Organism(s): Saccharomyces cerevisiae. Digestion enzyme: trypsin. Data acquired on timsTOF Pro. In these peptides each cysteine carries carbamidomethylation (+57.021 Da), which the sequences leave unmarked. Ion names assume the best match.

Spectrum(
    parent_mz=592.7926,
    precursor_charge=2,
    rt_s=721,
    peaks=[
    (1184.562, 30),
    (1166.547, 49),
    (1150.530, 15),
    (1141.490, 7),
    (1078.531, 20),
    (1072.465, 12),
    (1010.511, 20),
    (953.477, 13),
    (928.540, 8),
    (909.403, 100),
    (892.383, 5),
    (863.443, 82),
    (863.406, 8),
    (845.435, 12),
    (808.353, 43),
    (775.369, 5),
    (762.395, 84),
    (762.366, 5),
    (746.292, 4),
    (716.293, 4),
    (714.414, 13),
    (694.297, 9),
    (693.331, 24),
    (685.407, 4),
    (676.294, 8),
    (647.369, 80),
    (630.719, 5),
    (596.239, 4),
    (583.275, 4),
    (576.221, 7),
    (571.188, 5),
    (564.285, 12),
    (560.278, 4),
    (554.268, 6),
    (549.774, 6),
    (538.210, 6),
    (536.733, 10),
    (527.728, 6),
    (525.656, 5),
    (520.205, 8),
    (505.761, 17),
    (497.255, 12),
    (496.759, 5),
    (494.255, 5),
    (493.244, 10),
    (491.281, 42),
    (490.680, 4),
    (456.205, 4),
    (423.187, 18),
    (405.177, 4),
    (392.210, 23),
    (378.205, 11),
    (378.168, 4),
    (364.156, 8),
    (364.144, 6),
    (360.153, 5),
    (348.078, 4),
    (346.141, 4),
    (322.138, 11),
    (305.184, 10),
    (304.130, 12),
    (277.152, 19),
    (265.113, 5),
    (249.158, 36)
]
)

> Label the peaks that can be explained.
- 304.130: b3-H2O
- 305.184: y3
- 322.138: b3
- 392.210: y4
- 405.177: b4-H2O
- 423.187: b4
- 491.281: y5
- 496.759: y10-H2O 2+
- 505.761: y10 2+
- 520.205: b5-H2O
- 538.210: b5
- 647.369: y7
- 676.294: b7-H2O
- 694.297: b7
- 762.395: y8
- 775.369: b8-H2O
- 845.435: y9-H2O
- 863.443: y9
- 1010.511: y10

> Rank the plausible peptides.
  SSFTDGVVSTGK, 99%
Likely also present: LYTDEANGFR (2+, m/z 593.28): b2 277.152, y5 564.285, y6 693.331, y7 808.353, y8 909.403, y9 1072.465